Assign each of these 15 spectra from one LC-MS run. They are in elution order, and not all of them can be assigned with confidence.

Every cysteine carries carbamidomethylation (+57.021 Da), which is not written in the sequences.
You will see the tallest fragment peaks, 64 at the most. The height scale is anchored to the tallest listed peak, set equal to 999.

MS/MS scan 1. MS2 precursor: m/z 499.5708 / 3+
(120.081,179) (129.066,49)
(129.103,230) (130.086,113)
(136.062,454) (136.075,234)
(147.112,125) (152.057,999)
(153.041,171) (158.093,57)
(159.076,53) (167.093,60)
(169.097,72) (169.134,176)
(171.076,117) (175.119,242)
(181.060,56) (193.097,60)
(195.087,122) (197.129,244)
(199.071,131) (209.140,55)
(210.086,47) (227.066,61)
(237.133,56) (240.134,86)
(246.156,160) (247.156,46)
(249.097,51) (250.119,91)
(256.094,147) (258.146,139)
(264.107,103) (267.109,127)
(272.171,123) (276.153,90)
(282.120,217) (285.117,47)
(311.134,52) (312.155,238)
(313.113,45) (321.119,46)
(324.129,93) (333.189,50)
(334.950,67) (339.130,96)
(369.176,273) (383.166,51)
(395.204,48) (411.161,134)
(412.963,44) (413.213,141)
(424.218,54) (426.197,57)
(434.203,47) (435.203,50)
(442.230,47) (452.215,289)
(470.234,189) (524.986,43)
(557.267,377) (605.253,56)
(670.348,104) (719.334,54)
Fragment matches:
m/z 129.103: y_1-H2O
m/z 130.086: y_1-NH3
m/z 147.112: y_1
m/z 169.134: a_2
m/z 197.129: b_2
m/z 258.146: y_2-H2O
m/z 264.107: int SGH-H2O
m/z 276.153: y_2
m/z 282.120: int SGH
m/z 312.155: b_3
m/z 324.129: int GHE
m/z 369.176: b_4
m/z 395.204: y_3-H2O
m/z 411.161: int SGHE
m/z 413.213: y_3
m/z 452.215: b_5-H2O
m/z 470.234: y_4
m/z 557.267: y_5
m/z 670.348: y_6
Best candidate: [Delta:H(2)C(2)]-LGDGTQDNLSGHEK
Confidence: 90%

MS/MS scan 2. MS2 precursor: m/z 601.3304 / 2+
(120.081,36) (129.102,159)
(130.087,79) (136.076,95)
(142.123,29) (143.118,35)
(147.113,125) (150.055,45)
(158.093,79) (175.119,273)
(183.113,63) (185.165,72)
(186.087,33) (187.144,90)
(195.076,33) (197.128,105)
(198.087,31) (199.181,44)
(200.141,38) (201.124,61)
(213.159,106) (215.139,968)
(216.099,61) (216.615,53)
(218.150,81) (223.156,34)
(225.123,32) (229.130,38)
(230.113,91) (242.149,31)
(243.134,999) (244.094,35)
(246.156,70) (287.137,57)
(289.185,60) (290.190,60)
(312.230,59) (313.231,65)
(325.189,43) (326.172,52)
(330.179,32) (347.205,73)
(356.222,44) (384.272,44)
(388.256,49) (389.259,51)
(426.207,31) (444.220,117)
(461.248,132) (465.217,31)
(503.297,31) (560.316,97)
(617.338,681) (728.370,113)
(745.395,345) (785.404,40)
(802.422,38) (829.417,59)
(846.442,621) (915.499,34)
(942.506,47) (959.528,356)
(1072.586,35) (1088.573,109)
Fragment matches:
m/z 158.093: y_1-NH3
m/z 175.119: y_1
m/z 186.087: int QG
m/z 198.087: int NT-H2O
m/z 215.139: a_2
m/z 216.099: int NT
m/z 225.123: b_2-H2O
m/z 229.130: y_2-NH3
m/z 230.113: int TQ
m/z 243.134: b_2
m/z 246.156: y_2
m/z 287.137: int TQG
m/z 330.179: y_3-NH3
m/z 347.205: y_3
m/z 356.222: b_3
m/z 444.220: y_4-NH3
m/z 461.248: y_4
m/z 560.316: y_5
m/z 617.338: y_6
m/z 728.370: y_7-NH3
m/z 745.395: y_7
m/z 829.417: y_8-NH3
m/z 846.442: y_8
m/z 942.506: y_9-NH3
m/z 959.528: y_9
m/z 1088.573: y_10
Best candidate: IEITQGVNTAR
Confidence: 99%

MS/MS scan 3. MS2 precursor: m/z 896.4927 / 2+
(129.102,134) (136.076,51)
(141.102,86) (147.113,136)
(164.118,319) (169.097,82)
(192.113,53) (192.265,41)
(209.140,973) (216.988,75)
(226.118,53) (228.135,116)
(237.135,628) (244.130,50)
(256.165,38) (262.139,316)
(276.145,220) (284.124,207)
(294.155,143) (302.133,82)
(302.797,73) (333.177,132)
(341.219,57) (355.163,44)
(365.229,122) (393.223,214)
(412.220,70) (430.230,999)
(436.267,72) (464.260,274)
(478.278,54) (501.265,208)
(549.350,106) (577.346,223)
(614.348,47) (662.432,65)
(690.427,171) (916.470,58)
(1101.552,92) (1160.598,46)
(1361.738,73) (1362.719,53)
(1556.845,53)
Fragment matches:
m/z 129.102: y_1-H2O
m/z 141.102: int AP-CO
m/z 147.113: y_1
m/z 169.097: int AP
m/z 209.140: a_2
m/z 228.135: int GVA
m/z 237.135: b_2
m/z 244.130: y_2-H2O
m/z 256.165: int VGV
m/z 262.139: y_2
m/z 276.145: b_3-H2O
m/z 284.124: int PAD
m/z 294.155: b_3
m/z 333.177: y_3
m/z 341.219: int GVAI
m/z 355.163: int APAD
m/z 365.229: a_4
m/z 393.223: b_4
m/z 412.220: y_4-H2O
m/z 430.230: y_4
m/z 436.267: a_5
m/z 464.260: b_5
m/z 501.265: y_5
m/z 549.350: a_6
m/z 577.346: b_6
m/z 614.348: y_6
m/z 662.432: a_7
m/z 690.427: b_7
m/z 916.470: y_9
m/z 1101.552: y_11
m/z 1160.598: b_12-NH3
m/z 1361.738: b_14
Best candidate: HVGVAIIGQTNSLAPADK via the M+1 peak
Confidence: 99%

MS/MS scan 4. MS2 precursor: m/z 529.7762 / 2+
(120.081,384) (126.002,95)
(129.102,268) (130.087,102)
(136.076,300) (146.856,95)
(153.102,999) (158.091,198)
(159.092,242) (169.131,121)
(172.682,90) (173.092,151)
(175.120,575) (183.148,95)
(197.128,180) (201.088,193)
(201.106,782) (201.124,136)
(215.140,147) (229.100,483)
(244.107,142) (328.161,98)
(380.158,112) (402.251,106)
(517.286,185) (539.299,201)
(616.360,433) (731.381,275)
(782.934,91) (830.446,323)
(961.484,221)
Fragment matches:
m/z 158.091: y_1-NH3
m/z 159.092: imm W
m/z 175.120: y_1
m/z 201.106: a_2
m/z 229.100: b_2
m/z 244.107: int GW
m/z 517.286: y_4
m/z 616.360: y_5
m/z 731.381: y_6
m/z 830.446: y_7
m/z 961.484: y_8
Best candidate: PMVDVVGWR
Confidence: 99%

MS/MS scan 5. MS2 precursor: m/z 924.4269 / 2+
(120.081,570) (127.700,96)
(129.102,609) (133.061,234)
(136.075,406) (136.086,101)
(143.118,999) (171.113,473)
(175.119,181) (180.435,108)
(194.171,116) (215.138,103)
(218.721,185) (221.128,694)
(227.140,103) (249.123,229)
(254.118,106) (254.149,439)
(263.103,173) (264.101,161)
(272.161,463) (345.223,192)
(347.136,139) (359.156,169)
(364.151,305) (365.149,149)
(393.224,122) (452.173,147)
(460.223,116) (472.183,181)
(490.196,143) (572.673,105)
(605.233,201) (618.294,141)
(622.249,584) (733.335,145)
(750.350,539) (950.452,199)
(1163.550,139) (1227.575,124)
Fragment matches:
m/z 120.081: imm F
m/z 133.061: y_1
m/z 136.075: imm Y
m/z 143.118: a_2
m/z 171.113: b_2
m/z 215.138: int IT
m/z 221.128: int TF-CO
m/z 249.123: int TF
m/z 254.149: b_3-H2O
m/z 263.103: int FD
m/z 264.101: y_2
m/z 272.161: b_3
m/z 359.156: int PSSS
m/z 364.151: int TFD
m/z 490.196: int PSSSM
m/z 605.233: y_6-NH3
m/z 622.249: y_6
m/z 750.350: y_7
m/z 950.452: y_9
m/z 1227.575: y_12
Best candidate: GITFDSGGYSIKPSSSMN
Confidence: 90%

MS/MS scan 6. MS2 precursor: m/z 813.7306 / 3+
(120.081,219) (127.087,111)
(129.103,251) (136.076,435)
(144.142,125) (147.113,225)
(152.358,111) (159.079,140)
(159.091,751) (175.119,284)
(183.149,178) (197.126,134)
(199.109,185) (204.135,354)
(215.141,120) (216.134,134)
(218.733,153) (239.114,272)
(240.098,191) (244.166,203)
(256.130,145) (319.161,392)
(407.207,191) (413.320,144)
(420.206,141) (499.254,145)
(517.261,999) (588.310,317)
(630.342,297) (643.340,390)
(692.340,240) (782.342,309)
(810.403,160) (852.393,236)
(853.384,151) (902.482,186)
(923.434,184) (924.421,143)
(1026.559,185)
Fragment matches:
m/z 129.103: y_1-H2O
m/z 147.113: y_1
m/z 159.091: imm W
m/z 199.109: int PT
m/z 204.135: y_2
m/z 239.114: b_2
m/z 319.161: y_3
m/z 420.206: y_4
m/z 499.254: y_5-H2O
m/z 517.261: y_5
m/z 630.342: y_6
m/z 782.342: b_7
Best candidate: THSQQEAWQGDVSEILLPTN[Deamidated]GK
Confidence: 90%

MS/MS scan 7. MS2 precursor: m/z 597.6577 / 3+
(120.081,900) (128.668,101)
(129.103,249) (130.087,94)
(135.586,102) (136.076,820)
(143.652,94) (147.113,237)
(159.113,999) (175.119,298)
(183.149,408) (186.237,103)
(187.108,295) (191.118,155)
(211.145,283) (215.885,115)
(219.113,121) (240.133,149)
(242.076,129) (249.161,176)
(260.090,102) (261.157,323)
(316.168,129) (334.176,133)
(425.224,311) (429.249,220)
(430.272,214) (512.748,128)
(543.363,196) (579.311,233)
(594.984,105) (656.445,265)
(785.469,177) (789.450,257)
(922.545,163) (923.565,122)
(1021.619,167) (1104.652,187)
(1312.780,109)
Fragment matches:
m/z 175.119: y_1
m/z 430.272: y_4
m/z 543.363: y_5
m/z 656.445: y_6
m/z 922.545: y_8
m/z 1021.619: y_9
m/z 1104.652: y_10-CH4SO
Best candidate: LN[Deamidated]GSIHM[Oxidation]VHELIAALR
Confidence: 80%

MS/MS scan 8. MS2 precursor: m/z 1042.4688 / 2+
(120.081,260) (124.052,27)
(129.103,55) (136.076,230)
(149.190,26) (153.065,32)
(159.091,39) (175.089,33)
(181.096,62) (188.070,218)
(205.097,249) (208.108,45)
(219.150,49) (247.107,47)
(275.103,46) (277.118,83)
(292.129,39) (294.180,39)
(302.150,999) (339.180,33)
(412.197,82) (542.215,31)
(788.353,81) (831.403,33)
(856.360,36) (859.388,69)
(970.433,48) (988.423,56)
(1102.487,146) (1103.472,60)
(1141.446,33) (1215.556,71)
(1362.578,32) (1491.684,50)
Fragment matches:
m/z 120.081: imm F
m/z 136.076: imm Y
m/z 159.091: imm W
m/z 205.097: y_1
m/z 219.150: a_2
m/z 277.118: int FE
m/z 292.129: int YQ
m/z 302.150: y_2
m/z 412.197: y_3-H2O
m/z 788.353: b_7
m/z 859.388: b_8
m/z 970.433: b_9-H2O
m/z 988.423: b_9
m/z 1102.487: b_10
m/z 1215.556: b_11
m/z 1491.684: b_13
Best candidate: VFSSTEHAENIFEYQPW
Confidence: 99%

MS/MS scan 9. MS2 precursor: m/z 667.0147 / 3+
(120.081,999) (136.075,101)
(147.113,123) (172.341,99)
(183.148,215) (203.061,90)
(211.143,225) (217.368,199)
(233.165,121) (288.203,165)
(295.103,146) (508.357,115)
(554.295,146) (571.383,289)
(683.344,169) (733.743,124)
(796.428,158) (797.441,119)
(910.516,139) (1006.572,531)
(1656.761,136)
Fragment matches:
m/z 120.081: imm F
m/z 183.148: int PL-CO
m/z 211.143: int PL
m/z 288.203: y_2
m/z 554.295: y_4
m/z 683.344: y_5
m/z 796.428: y_6
m/z 1006.572: y_8
Best candidate: QSNVTDSLFPLLEHELR via the M+1 peak
Confidence: 90%

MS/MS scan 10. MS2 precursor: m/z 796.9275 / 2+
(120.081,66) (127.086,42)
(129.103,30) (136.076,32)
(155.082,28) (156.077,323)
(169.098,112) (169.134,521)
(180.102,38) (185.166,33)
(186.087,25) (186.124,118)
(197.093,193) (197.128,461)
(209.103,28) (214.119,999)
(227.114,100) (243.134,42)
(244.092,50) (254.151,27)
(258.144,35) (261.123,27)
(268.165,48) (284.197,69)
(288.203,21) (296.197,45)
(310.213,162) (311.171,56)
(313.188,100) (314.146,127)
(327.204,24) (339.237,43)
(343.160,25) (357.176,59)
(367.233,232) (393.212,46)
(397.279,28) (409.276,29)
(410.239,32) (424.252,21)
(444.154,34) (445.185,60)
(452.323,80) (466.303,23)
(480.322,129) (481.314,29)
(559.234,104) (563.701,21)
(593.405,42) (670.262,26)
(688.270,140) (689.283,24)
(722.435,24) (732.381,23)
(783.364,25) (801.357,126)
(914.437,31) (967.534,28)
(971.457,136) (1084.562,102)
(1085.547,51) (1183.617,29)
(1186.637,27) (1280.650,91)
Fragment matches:
m/z 156.077: y_1
m/z 169.134: int VP-CO
m/z 186.124: a_2
m/z 197.093: b_2-NH3
m/z 197.128: int VP
m/z 209.103: y_2-H2O
m/z 214.119: b_2
m/z 227.114: y_2
m/z 243.134: int IE
m/z 244.092: int EN
m/z 284.197: int LGI
m/z 296.197: int VPV
m/z 310.213: int PVL
m/z 311.171: int NVP
m/z 313.188: b_3
m/z 314.146: y_3
m/z 357.176: int IEN
m/z 367.233: int PVLG
m/z 393.212: b_4-NH3
m/z 397.279: int LGII
m/z 410.239: b_4
m/z 445.185: y_4
m/z 480.322: int PVLGI
m/z 559.234: y_5
m/z 593.405: int PVLGII
m/z 670.262: y_6-H2O
m/z 688.270: y_6
m/z 801.357: y_7
m/z 914.437: y_8
m/z 971.457: y_9
m/z 1084.562: y_10
m/z 1183.617: y_11
m/z 1280.650: y_12
Best candidate: VNVPVLGIIENMSAH
Confidence: 99%

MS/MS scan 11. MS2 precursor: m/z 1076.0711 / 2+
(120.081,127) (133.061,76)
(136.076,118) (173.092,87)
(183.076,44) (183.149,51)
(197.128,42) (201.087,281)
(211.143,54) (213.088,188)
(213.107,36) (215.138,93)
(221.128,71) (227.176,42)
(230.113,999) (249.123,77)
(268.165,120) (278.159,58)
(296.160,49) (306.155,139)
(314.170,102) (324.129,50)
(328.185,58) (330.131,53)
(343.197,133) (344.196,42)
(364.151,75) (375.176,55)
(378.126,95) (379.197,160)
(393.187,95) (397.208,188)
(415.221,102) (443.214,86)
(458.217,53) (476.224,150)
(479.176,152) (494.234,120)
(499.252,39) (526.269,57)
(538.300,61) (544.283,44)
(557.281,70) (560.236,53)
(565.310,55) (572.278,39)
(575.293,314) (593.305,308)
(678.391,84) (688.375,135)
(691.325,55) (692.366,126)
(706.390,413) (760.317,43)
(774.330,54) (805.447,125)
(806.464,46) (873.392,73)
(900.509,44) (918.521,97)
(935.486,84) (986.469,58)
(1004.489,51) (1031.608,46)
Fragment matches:
m/z 120.081: imm F
m/z 133.061: y_1
m/z 173.092: a_2
m/z 183.076: b_2-H2O
m/z 201.087: b_2
m/z 213.088: y_2-NH3
m/z 230.113: y_2
m/z 268.165: int VPA
m/z 296.160: b_3-H2O
m/z 306.155: int PAH
m/z 314.170: b_3
m/z 328.185: int DVL
m/z 330.131: int DDV
m/z 343.197: y_3
m/z 364.151: int TFD
m/z 378.126: int FDD
m/z 393.187: int PAHS
m/z 397.208: b_4-H2O
m/z 415.221: b_4
m/z 443.214: int DDVL
m/z 479.176: int TFDD
m/z 494.234: int PAHST
m/z 593.305: int PAHSTV
m/z 774.330: b_7-H2O
m/z 873.392: b_8-H2O
m/z 935.486: y_9
m/z 1004.489: b_9
Best candidate: EALTFDDVLLVPAHSTVLPN
Confidence: 90%

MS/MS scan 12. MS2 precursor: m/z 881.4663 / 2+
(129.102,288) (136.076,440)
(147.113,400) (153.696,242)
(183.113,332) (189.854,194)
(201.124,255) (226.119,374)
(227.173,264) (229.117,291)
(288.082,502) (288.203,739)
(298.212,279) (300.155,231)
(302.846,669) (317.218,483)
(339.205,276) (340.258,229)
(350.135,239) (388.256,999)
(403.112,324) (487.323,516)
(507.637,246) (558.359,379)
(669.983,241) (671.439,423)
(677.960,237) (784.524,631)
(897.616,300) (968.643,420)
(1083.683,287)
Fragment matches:
m/z 129.102: y_1-H2O
m/z 136.076: imm Y
m/z 147.113: y_1
m/z 201.124: a_2
m/z 227.173: int II
m/z 229.117: b_2
m/z 288.082: int DN[Deamidated]G
m/z 298.212: int AII
m/z 300.155: int DAI
m/z 317.218: y_3
m/z 340.258: int IIL
m/z 350.135: int YDA
m/z 388.256: y_4
m/z 403.112: int DN[Deamidated]GD
m/z 487.323: y_5
m/z 558.359: y_6
m/z 671.439: y_7
m/z 784.524: y_8
m/z 897.616: y_9
m/z 968.643: y_10
m/z 1083.683: y_11
Best candidate: LDN[Deamidated]GDYDAIILAVAGLK
Confidence: 90%

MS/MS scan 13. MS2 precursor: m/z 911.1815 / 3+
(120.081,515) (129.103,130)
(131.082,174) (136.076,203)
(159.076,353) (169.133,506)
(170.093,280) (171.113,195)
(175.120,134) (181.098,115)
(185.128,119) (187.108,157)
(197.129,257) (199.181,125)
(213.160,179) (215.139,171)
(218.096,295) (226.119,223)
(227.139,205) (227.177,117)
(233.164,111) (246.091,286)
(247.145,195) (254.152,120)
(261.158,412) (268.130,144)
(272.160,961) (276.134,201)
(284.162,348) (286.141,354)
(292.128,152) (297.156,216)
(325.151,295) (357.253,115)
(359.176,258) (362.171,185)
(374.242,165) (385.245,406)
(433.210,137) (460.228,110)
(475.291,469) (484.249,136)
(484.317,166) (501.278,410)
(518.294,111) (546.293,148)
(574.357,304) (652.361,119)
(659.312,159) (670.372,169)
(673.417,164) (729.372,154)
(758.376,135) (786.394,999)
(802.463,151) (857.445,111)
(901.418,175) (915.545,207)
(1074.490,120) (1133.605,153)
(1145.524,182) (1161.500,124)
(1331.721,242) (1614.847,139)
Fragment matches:
m/z 120.081: imm F
m/z 129.103: y_1-H2O
m/z 131.082: y_2 2+
m/z 159.076: b_2
m/z 254.152: b_3-H2O
m/z 261.158: y_2
m/z 272.160: b_3
m/z 284.162: int PVS
m/z 286.141: int VAD
m/z 357.253: a_4
m/z 362.171: int DVF
m/z 374.242: y_3
m/z 385.245: b_4
m/z 433.210: int ADVF
m/z 475.291: y_4
m/z 484.317: b_5
m/z 574.357: y_5
m/z 652.361: b_7-H2O
m/z 670.372: b_7
m/z 673.417: y_6
m/z 802.463: y_7
m/z 915.545: y_8
Best candidate: SALLVADVFIAPVSPTSM[Oxidation]LEVVTLNK via the M+1 peak
Confidence: 80%
Other candidates: SALLVADVFIAP[Oxidation]VSPTSMLEVVTLNK via the M+1 peak (10%)

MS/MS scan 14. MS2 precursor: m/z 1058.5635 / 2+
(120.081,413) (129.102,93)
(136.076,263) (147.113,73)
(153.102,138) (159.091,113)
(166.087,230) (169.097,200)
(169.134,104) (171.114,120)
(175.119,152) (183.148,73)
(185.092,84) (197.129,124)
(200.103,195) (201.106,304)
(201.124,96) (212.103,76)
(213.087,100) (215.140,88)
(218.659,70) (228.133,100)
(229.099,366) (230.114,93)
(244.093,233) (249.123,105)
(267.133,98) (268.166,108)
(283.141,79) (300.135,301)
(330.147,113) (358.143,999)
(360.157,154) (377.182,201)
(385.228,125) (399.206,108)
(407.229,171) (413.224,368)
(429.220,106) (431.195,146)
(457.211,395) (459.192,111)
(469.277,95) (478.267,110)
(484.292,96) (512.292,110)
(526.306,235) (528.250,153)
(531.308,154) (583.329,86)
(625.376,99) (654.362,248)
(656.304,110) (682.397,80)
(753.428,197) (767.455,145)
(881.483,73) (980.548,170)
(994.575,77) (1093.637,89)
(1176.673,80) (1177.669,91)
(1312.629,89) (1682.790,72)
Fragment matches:
m/z 120.081: imm F
m/z 166.087: y_1
m/z 169.134: a_2
m/z 197.129: b_2
m/z 249.123: y_2-H2O
m/z 267.133: y_2
m/z 268.166: b_3
m/z 330.147: int TPM
m/z 358.143: int PME
m/z 360.157: int MEV
m/z 377.182: y_3-H2O
m/z 399.206: b_4
m/z 413.224: int PAML
m/z 431.195: int MEVA
m/z 457.211: int PMEV
m/z 459.192: int TPME
m/z 484.292: a_5
m/z 512.292: b_5
m/z 526.306: int PAMLL
m/z 528.250: int PMEVA
m/z 583.329: int PAMLLG
m/z 625.376: b_6
m/z 656.304: int PMEVAQ
m/z 682.397: b_7
m/z 753.428: b_8
m/z 980.548: b_10
m/z 1093.637: b_11
m/z 1176.673: b_12-H2O
m/z 1177.669: b_12-NH3
Best candidate: VPAMLLGALNLTPMEVAQTF
Confidence: 99%

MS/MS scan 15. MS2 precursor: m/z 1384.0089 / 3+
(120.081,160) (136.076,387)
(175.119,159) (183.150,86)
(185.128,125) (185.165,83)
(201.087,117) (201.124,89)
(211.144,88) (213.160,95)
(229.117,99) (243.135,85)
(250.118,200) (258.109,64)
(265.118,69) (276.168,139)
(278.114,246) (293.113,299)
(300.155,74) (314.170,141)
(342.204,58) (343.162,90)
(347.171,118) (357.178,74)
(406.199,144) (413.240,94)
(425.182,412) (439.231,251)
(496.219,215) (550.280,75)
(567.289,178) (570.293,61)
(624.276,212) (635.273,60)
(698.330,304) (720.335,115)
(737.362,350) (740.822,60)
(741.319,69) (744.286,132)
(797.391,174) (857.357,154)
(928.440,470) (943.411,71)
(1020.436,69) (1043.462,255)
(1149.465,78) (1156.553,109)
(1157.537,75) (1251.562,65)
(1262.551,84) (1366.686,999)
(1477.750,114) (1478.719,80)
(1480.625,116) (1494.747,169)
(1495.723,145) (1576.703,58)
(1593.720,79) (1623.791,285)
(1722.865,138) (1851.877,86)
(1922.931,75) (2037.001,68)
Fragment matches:
m/z 120.081: imm F
m/z 136.076: imm Y
m/z 175.119: y_1
m/z 185.128: int LA
m/z 185.165: int LV-CO
m/z 201.087: int AE
m/z 201.124: int DL-CO
m/z 213.160: int LV
m/z 229.117: int DL
m/z 243.135: int EL
m/z 250.118: a_2
m/z 258.109: int EQ
m/z 265.118: int YT
m/z 276.168: y_2
m/z 278.114: b_2
m/z 293.113: int YE
m/z 300.155: int AEV
m/z 314.170: int LAE
m/z 342.204: int ELV
m/z 343.162: int QDV
m/z 347.171: int FAQ
m/z 357.178: int VEQ
m/z 406.199: int LYE
m/z 413.240: int VLAE
m/z 425.182: b_3
m/z 439.231: y_3
m/z 496.219: b_4
m/z 567.289: y_4
m/z 624.276: b_5
m/z 698.330: y_5
m/z 720.335: b_6-NH3
m/z 737.362: b_6
m/z 797.391: y_6
m/z 928.440: y_7
m/z 1043.462: y_8
m/z 1156.553: y_9
Best candidate: NYFAQLNGQDVNDLYELVLAEVEQP[Oxidation]LLDMVMQYTR via the M+2 peak
Confidence: 45%
Other candidates: NYFAQLN[Deamidated]GQDVNDLYELVLAEVEQPLLDM[Oxidation]VMQYTR via the M+1 peak (40%)

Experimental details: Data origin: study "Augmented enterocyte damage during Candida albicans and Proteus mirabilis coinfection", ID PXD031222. Organisms in this study: Candida albicans and Proteus mirabilis HI4320. Experimental condition: strain: HI4320; medium: KBM cell culture medium; treatment: none (unconditioned medium); time: 5 h. Digestion enzyme: trypsin. Acquisition instrument: Q Exactive HF.